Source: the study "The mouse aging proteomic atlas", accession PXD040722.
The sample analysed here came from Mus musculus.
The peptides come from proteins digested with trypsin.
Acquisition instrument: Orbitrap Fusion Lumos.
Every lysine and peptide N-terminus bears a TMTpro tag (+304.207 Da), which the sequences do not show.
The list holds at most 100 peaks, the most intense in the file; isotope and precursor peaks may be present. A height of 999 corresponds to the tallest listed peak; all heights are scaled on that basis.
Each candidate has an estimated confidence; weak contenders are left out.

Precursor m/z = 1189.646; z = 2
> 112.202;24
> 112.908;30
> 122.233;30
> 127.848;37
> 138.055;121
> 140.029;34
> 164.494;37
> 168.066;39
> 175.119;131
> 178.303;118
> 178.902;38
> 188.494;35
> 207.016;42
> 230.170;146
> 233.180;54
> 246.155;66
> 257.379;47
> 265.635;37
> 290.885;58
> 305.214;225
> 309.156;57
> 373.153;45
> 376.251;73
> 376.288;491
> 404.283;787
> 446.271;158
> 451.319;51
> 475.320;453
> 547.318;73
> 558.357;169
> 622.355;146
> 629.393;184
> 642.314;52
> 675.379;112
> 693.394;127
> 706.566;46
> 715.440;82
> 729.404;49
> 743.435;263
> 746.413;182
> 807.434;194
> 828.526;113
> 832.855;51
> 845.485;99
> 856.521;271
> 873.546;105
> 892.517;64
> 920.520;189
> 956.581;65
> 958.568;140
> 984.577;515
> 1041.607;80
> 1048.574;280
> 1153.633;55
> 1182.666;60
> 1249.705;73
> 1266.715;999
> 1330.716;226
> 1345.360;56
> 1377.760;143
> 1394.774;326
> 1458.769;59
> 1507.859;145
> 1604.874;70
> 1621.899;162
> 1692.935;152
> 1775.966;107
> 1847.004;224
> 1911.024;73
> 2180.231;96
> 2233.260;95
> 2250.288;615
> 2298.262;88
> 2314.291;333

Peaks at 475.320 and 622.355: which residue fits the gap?
A difference of 147.035 is observed; it matches methionine (M) with oxidation, residue mass 147.035.

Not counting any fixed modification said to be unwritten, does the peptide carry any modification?
Yes, specifically oxidation on M3 and oxidation on M10.

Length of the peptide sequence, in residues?
20 residues in total.

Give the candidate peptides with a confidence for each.
VAM[+15.9949]ANIQPQM[+15.9949]LVAGATSIAR 0.99

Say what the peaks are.
175.119 (y1); 246.155 (y2); 305.214 (whole tag); 373.153 (int(PQM[+15.9949])); 376.288 (a1); 404.283 (b1); 446.271 (y4); 475.320 (b2); 547.318 (y5); 558.357 (b3-64); 622.355 (b3); 629.393 (b4-64); 675.379 (y7); 693.394 (b4); 743.435 (b5-64); 746.413 (y8); 807.434 (b5); 845.485 (y9); 856.521 (b6-64); 920.520 (b6); 958.568 (y10); 984.577 (b7-64); 1041.607 (y11-64); 1048.574 (b7); 1266.715 (y13-64); 1330.716 (y13); 1394.774 (y14-64); 1458.769 (y14); 1507.859 (y15-64); 1621.899 (y16-64); 1692.935 (y17-64)

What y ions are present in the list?
y1, y2, y4, y5, y7, y8, y9, y10, y13 and y14.

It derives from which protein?
Vinculin (Vcl, Q64727), residues 739 to 758.

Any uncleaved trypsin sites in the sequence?
No, none.

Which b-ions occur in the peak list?
b1, b2, b3, b4, b5, b6 and b7.